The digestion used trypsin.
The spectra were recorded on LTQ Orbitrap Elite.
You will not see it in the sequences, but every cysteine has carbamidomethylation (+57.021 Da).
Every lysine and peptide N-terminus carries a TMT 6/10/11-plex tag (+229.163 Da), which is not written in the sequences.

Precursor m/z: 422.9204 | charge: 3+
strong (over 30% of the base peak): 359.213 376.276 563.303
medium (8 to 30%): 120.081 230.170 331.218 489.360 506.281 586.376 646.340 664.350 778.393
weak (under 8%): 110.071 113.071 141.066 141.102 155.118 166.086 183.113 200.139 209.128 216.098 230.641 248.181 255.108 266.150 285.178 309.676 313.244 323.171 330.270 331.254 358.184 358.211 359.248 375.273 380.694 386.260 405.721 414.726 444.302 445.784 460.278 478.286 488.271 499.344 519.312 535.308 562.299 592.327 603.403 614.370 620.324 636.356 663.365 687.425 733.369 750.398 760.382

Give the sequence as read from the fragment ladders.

In neutral form, the 3+ precursor at m/z 422.9204 has a mass of 1265.739 Da.

Reading the y ions from the C-terminus, with water plus a proton (19.018) as the start:
y1 376.276: +357.258 = K(+229.16)
y2 489.360: +113.084 = L/I
y3 603.403: +114.043 = N
Remainder from the last y ion to MH+: 663.34 = an unassigned stretch

b series, N-terminal end first, starting from the mass of a proton (1.007):
b1 359.213: +358.206 = E with the terminal +229.16
b2 506.281: +147.068 = F
b3 563.303: +57.022 = G
b4 664.350: +101.047 = T
b5 778.393: +114.043 = N
From the last b ion to the whole peptide (MH+, less water): 470.34 = a gap consistent with K(+229.16) + L/I

Peptide match EFGTNIK; calc. mass 1265.739 Da. These steps cannot tell L from I.

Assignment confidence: secure, 99%
Peaks accounted for: 376.276: y1, 489.360: y2, 603.403: y3, 359.213: b1, 506.281: b2, 563.303: b3, 664.350: b4, 778.393: b5, 359.248: y1-NH3, 586.376: y3-NH3, 687.425: y4-NH3, 488.271: b2-H2O, 646.340: b4-H2O, 760.382: b5-H2O, 331.218: a1, 478.286: a2, 535.308: a3, 636.356: a4, 750.398: a5, 216.098: internal TN, 120.081: imm F, 230.170: cleaved tag